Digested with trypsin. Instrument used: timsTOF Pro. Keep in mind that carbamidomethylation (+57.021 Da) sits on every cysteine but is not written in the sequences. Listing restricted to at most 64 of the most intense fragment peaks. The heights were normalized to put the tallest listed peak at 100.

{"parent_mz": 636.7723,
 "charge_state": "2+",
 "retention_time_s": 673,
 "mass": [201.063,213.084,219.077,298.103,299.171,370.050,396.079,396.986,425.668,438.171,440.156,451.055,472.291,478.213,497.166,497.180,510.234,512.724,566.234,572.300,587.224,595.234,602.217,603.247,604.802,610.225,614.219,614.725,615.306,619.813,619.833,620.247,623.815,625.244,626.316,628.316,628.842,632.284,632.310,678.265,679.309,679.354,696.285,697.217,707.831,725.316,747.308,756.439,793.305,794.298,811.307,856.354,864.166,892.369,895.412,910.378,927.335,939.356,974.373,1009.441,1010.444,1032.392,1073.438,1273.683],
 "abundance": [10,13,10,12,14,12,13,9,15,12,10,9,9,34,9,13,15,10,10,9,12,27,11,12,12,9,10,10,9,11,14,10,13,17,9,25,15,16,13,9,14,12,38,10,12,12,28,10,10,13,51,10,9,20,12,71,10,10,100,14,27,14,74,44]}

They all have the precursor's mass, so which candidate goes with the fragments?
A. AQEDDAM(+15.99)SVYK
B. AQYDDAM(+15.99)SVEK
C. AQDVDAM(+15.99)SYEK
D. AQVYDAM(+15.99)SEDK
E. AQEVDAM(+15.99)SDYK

Option D.

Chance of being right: 0.99
Identified fragments: 478.213 y4; 625.244 y5; 696.285 y6; 811.307 y7; 974.373 y8; 1073.438 y9; 299.171 b3; 632.284 y6-CH4SO; 678.265 y6-H2O; 747.308 y7-CH4SO; 793.305 y7-H2O; 794.298 y7-NH3; 910.378 y8-CH4SO; 1009.441 y9-CH4SO; 497.166 internal YDAM(+15.99)